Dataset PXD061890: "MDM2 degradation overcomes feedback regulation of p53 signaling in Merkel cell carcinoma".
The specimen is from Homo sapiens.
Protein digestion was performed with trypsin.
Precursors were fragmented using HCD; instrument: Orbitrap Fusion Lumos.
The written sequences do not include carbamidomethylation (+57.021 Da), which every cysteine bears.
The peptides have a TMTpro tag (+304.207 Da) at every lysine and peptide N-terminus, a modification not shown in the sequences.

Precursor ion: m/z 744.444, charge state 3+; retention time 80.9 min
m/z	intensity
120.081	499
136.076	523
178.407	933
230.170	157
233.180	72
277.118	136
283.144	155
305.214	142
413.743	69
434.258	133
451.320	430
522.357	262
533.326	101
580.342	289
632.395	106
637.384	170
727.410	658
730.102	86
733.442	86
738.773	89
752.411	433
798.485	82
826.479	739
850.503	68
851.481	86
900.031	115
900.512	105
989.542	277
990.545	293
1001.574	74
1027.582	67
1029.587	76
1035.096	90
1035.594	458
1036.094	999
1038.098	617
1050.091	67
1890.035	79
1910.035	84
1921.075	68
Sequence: EVVTLEQTVTLLQK and a sodium ion in place of a proton (+21.982 Da), position not fixed by the fragments (speculative)
Assignments:
305.21	intact tag
434.26	b1
451.32	y1
533.33	b2
632.40	b3
733.44	b4
738.77	precursor-NH3+++